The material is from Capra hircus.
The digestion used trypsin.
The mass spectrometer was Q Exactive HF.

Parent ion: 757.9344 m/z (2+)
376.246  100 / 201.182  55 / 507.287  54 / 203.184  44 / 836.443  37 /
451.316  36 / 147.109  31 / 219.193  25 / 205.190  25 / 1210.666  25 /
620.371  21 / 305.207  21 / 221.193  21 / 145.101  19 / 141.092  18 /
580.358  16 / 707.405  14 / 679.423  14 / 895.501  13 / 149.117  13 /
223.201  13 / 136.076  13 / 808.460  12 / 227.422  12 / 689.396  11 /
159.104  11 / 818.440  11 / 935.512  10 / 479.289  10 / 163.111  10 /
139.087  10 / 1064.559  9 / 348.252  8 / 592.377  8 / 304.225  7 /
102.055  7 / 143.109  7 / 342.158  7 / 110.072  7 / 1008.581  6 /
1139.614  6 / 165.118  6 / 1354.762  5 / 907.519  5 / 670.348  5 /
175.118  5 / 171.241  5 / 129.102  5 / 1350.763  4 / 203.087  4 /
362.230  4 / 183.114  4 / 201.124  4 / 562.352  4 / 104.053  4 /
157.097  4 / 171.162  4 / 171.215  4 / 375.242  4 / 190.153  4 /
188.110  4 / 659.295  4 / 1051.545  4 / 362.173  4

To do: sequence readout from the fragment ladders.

The precursor has m/z 757.9344 and charge 2+, which gives a neutral mass of 1513.854 Da.

y series, reading in from the C-terminus, initial value water plus a proton (19.018):
y1 451.316: +432.298 = K(+304.21)
y2 580.358: +129.042 = E
y3 679.423: +99.065 = V
y4 808.460: +129.037 = E
y5 895.501: +87.041 = S
y6 1008.581: +113.080 = L/I
y7 1139.614: +131.033 = M
Subtracting the last y ion from MH+: 375.25 = A with the terminal +304.21

b series, reading in from the N-terminus, initial value a proton (1.007):
b1 376.246: +375.239 = A with the terminal +304.21
b2 507.287: +131.041 = M
b3 620.371: +113.084 = L/I
b4 707.405: +87.034 = S
b5 836.443: +129.038 = E
b6 935.512: +99.069 = V
b7 1064.559: +129.047 = E
Last b -> MH+ - H2O (whole peptide): 432.29 = K(+304.21)

The peptide assignment is [iTRAQ8plex]-AMLSEVEK[iTRAQ8plex], for which the calculated mass is 1513.864 Da. The steps do not tell L from I, so the letters chosen there are not shown by the ladders.

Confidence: very strong
Ion assignments:
mz,ion
451.316,y1
580.358,y2
679.423,y3
808.460,y4
895.501,y5
1008.581,y6
1139.614,y7
376.246,b1
507.287,b2
620.371,b3
707.405,b4
836.443,b5
935.512,b6
1064.559,b7
562.352,y2-H2O
689.396,b4-H2O
818.440,b5-H2O
348.252,a1
479.289,a2
592.377,a3
907.519,a6
201.124,int. LS
102.055,imm E
104.053,imm M